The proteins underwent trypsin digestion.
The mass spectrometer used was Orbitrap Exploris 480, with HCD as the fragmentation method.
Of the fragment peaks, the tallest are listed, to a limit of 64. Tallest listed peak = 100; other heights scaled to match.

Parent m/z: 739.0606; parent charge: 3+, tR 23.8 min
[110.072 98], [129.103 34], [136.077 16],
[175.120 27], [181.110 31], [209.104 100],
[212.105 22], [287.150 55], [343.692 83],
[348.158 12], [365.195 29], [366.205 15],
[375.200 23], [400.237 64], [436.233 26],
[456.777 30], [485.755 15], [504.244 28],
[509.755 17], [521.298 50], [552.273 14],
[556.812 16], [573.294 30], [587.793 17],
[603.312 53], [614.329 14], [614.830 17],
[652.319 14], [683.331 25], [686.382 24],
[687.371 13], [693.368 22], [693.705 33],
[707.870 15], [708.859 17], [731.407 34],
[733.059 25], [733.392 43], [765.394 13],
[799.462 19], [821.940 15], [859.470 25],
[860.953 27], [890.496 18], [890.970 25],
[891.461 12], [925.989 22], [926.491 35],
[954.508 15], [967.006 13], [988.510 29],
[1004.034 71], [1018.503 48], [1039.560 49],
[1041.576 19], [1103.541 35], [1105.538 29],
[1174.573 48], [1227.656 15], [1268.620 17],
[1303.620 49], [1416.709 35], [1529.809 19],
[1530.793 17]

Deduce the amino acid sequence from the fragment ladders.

The neutral mass of the precursor (m/z 739.0606, 3+) is 2214.160 Da.

Reading from the C-terminal end, the y series starts at water plus a proton (19.018):
y1 175.120: +156.102 = R
y3 375.200: +200.080 = tentatively A + E, or C + P, order unknown
y4 504.244: +129.044 = E
y5 603.312: +99.068 = V
y6 731.407: +128.095 = K
y7 859.470: +128.063 = Q
y8 988.510: +129.040 = E
y9 1103.541: +115.031 = D
y10 1174.573: +71.032 = A
y11 1303.620: +129.047 = E
y12 1416.709: +113.089 = L/I
Going from the last y ion to the whole peptide (MH+): 798.46 = unidentified residues

b series from the N-terminal end, starting value H+ (1.007):
b2 209.104: +208.097 = tentatively A + H, order unknown
b? 365.195: +156.091 = tentatively R, or G + V, order unknown
b? 436.233: +71.038 = A
b? 573.294: +137.061 = H
b? 686.382: +113.088 = L/I
b? 799.462: +113.080 = L/I
b? 1227.656: +428.194 = unidentified residues

These singly charged ions give only part of the sequence: <208.097><156.091>AHLLLEADEQKVE<200.080>R. L = Leu or Ile.

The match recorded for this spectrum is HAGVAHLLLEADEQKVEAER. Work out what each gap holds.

Gap 208.097 -> HA (208.096)
Gap 156.091 -> GV (156.090)
Gap 200.080 -> AE (200.080)
Its calculated mass is 2214.139 Da, and the precursor gives 2214.160.

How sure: 99%
Fragment assignments:
110.07	immonium H
175.12	y1
181.11	a2
209.10	b2
287.15	b6^2
343.69	b7^2
365.20	b4
366.21	y6^2
375.20	y3
400.24	b8^2
436.23	b5
456.78	b9^2
485.76	y8-18^2
504.24	y4
521.30	b10^2
552.27	y9^2
556.81	b11^2
573.29	b6
587.79	y10^2
603.31	y5
614.33	b12^2
614.83	b12^2 13C
652.32	y11^2
686.38	b7
693.37	y19^3
693.71	y19^3 13C
708.86	y12^2
731.41	y6
733.06	p-18^3
733.39	p-18^3 13C
765.39	y13^2
799.46	b8
821.94	y14^2
859.47	y7
925.99	y16^2
926.49	y16^2 13C
967.01	y17-17^2
988.51	y8
1004.03	y18^2
1039.56	y19^2
1103.54	y9
1174.57	y10
1227.66	b12
1303.62	y11
1416.71	y12